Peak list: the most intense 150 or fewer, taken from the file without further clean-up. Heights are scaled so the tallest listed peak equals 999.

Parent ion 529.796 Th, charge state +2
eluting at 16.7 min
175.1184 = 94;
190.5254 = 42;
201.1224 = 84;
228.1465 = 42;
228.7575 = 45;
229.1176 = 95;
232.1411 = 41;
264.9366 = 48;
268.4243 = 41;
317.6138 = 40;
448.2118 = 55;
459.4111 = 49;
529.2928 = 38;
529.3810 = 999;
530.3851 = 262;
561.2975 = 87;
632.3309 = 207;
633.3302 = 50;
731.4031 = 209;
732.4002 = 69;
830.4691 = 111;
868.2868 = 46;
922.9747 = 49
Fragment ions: y1 +R at 175.1184, y2 +G at 232.1411, y4 +TD at 448.2118, y5 +I at 561.2975, y6 +A at 632.3309, y7 +V at 731.4031, y8 +V at 830.4691, b2 +EV at 229.1176, a2 at 201.1224, y6 isotope at 633.3302, y7 isotope at 732.4002
Interpretation: EVVVAITDGR
Posterior probability: 99%
PTMs: none | Elemental formula: C45H79N13O16 | Share of listed intensity explained: 39% | Source protein: YjbQ family protein (CPZ25_003165, A0A4P9C4S7) | Location: 100-109

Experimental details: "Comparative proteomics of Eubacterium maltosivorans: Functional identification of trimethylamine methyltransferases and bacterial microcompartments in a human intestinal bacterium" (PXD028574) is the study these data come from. Sample source (organism): Eubacterium maltosivorans. Experimental condition: material: cells; medium: basal medium with 2.5 g/L peptone and 2.5 g/L yeast extract; treatment: betaine; dose: 20 mM; time: late exponential phase. Digested with trypsin. Mass spectrometer: Orbitrap Exploris 480. Fragmentation method: HCD.